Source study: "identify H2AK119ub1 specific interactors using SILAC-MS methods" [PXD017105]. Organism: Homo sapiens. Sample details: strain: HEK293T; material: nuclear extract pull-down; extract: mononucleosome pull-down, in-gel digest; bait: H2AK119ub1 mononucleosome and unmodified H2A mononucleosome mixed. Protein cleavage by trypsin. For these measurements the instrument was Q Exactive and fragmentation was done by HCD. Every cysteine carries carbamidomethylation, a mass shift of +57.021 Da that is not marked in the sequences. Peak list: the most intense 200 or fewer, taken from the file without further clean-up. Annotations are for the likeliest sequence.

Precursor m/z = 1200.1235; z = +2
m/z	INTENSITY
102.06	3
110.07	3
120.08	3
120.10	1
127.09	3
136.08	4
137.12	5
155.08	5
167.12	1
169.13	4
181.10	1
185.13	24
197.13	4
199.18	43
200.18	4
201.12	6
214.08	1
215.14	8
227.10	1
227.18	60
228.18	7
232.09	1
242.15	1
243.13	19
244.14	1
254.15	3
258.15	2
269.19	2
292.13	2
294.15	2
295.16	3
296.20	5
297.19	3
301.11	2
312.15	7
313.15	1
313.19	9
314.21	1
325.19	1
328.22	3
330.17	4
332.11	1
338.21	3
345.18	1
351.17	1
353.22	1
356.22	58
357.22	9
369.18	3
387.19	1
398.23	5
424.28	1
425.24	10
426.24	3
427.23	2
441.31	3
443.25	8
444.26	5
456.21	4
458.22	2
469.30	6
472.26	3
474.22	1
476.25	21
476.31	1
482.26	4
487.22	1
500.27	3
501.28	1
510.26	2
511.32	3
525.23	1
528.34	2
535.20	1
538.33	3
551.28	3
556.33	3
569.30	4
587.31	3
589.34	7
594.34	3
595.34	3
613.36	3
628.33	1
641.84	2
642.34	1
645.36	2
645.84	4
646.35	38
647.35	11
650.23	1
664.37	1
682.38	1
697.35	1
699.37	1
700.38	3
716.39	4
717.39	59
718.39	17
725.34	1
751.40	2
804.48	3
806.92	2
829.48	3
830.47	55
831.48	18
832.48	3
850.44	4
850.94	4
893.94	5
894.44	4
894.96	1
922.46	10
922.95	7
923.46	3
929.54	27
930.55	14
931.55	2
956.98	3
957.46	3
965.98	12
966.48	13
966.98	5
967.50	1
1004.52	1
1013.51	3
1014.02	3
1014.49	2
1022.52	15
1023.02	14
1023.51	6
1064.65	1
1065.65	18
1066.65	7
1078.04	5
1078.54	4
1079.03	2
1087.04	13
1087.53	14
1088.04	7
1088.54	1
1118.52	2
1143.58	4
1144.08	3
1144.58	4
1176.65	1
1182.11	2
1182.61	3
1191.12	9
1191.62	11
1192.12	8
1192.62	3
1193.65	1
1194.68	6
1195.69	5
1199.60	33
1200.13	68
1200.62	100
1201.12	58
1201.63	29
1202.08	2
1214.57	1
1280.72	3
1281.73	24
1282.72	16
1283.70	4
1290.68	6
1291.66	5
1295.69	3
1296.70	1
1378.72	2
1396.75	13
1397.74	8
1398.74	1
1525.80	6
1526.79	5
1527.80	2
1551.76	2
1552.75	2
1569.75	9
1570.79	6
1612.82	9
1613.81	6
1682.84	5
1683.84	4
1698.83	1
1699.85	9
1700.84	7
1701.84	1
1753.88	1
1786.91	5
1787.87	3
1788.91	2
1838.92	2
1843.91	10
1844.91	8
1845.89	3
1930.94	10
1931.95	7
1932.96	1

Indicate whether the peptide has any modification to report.
Yes, it bears a heavy SILAC label on K14 and a heavy SILAC label on R22.

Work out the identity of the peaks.
y1+ = 185.13 | y2+ = 313.19 | y3+ = 476.25 | y4+ = 589.34 | y5+ = 646.35 | y6+ = 717.39 | y7+ = 830.47 | y8+ = 929.54 | y9+ = 1065.65 | y11+ = 1281.73 | y12+ = 1396.75 | y13+ = 1525.80 | y14+ = 1612.82 | y14++ = 806.92 | y15+ = 1699.85 | y15++ = 850.44 | y16+ = 1786.91 | y16++ = 893.94 | y17+ = 1843.91 | y17++ = 922.46 | y18+ = 1930.94 | y18++ = 965.98 | y19++ = 1022.52 | y20++ = 1087.04 | y21++ = 1143.58 | b2+ = 227.18 | b3+ = 356.22 | b4+ = 469.30 | b5+ = 556.33 | b6+ = 613.36 | b7+ = 700.38 | b11+ = 1118.52 | b15+ = 1569.75 | b16+ = 1682.84 | b17+ = 1753.88 | y1-H2O+ = 167.12 | y18-H2O++ = 956.98 | y18-NH3++ = 957.46 | y19-H2O++ = 1013.51 | y20-H2O++ = 1078.04 | b3-H2O+ = 338.21 | b5-H2O+ = 538.33 | b6-H2O+ = 595.34 | b7-H2O+ = 682.38 | b15-H2O+ = 1551.76 | a2+ = 199.18 | a3+ = 328.22 | a4+ = 441.31 | a5+ = 528.34 | precursor-H2O++ = 1191.12 | precursor++ = 1200.13 | int(LS) = 201.12 | int(SGS-H2O) = 214.08 | int(LE-CO) = 215.14 | int(SGS) = 232.09 | int(IAG) = 242.15 | int(LE) = 243.13 | int(LSG) = 258.15 | int(YQ) = 292.13 | int(ELS-H2O) = 312.15 | int(ELS) = 330.17 | int(SED) = 332.11 | int(LSGS) = 345.18 | int(ELSG) = 387.19 | int(LELS) = 443.25 | imm E = 102.06 | imm Y = 136.08 | a2+ isotope = 200.18 | b2+ isotope = 228.18 | int(LE) isotope = 244.14 | b3+ isotope = 357.22 | y5+ isotope = 647.35 | y6+ isotope = 718.39 | y7+ isotope = 831.48 | y7+ 2nd isotope = 832.48 | y15++ isotope = 850.94 | y16++ isotope = 894.44 | y17++ isotope = 922.95 | y17++ 2nd isotope = 923.46 | y8+ isotope = 930.55 | y8+ 2nd isotope = 931.55 | y18++ isotope = 966.48 | y18++ 2nd isotope = 966.98 | y19-H2O++ isotope = 1014.02 | y19++ isotope = 1023.02 | y19++ 2nd isotope = 1023.51 | y9+ isotope = 1066.65 | y20-H2O++ isotope = 1078.54 | y20-H2O++ 2nd isotope = 1079.03 | y20++ isotope = 1087.53 | y20++ 2nd isotope = 1088.04 | y20++ 3rd isotope = 1088.54 | y21++ isotope = 1144.08 | y21++ 2nd isotope = 1144.58 | precursor-H2O++ isotope = 1191.62 | precursor-H2O++ 2nd isotope = 1192.12 | precursor-H2O++ 3rd isotope = 1192.62 | y11+ isotope = 1282.72 | y13+ isotope = 1526.79 | y13+ 2nd isotope = 1527.80 | b15-H2O+ isotope = 1552.75 | b16+ isotope = 1683.84 | y15+ isotope = 1700.84 | y15+ 2nd isotope = 1701.84 | y17+ isotope = 1844.91 | y18+ isotope = 1931.95 | y18+ 2nd isotope = 1932.96

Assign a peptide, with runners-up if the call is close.
ILELSGSSSEDSEK(+8)VIAGLYQR(+10)
Confidence: 0.99

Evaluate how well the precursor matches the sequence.
Using the theoretical m/z of 1200.1246, one obtains an error of -0.9 ppm.

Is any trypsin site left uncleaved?
Missed cleavages: none.